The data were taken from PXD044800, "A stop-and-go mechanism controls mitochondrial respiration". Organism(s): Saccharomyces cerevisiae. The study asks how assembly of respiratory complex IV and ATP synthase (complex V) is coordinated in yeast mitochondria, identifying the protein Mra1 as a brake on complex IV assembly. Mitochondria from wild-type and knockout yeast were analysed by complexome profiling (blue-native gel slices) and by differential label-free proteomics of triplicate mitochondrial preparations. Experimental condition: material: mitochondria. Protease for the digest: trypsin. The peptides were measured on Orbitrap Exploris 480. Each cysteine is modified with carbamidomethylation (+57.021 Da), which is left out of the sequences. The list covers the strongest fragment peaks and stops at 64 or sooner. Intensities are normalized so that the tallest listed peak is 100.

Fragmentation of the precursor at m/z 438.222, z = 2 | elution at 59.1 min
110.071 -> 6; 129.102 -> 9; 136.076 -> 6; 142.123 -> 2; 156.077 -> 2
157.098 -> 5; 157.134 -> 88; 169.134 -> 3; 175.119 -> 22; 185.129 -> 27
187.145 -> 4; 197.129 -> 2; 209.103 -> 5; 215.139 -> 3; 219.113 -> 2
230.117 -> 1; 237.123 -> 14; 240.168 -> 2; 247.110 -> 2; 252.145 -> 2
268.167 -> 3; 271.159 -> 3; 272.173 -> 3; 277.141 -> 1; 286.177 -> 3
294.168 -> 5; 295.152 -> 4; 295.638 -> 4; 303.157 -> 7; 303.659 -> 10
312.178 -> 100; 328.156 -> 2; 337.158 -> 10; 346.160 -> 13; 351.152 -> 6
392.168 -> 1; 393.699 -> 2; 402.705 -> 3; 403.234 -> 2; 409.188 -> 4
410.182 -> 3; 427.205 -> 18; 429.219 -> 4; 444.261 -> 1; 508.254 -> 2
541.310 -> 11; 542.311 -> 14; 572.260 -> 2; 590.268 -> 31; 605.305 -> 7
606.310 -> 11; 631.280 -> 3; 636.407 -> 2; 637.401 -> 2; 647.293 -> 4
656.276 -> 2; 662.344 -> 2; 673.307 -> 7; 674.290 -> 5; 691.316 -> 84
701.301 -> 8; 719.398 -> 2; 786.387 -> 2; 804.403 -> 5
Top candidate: ALTYDHR
How sure: 99%
Modifications: none; Calculated mass: 874.4297 Da; Share of listed intensity explained: 75%; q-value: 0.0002; Organism: Saccharomyces cerevisiae; Precursor neutral mass: 874.429 Da; Peptide ends: one end was not made by the enzyme
Assigned peaks: 175.119 [y1+], 312.178 [y2+], 427.205 [y3+], 590.268 [y4+], 295.638 [y4++], 691.316 [y5+], 346.160 [y5++], 804.403 [y6+], 402.705 [y6++], 185.129 [b2+], 286.177 [b3+], 294.168 [y2-H2O+], 295.152 [y2-NH3+], 410.182 [y3-NH3+], 572.260 [y4-H2O+], 673.307 [y5-H2O+], 674.290 [y5-NH3+], 337.158 [y5-H2O++], 786.387 [y6-H2O+], 393.699 [y6-H2O++], 268.167 [b3-H2O+], 157.134 [a2+], 429.219 [prec-H2O++], 187.145 [internal LT-CO], 197.129 [internal LT-H2O], 215.139 [internal LT], 110.071 [H immonium], 136.076 [Y immonium]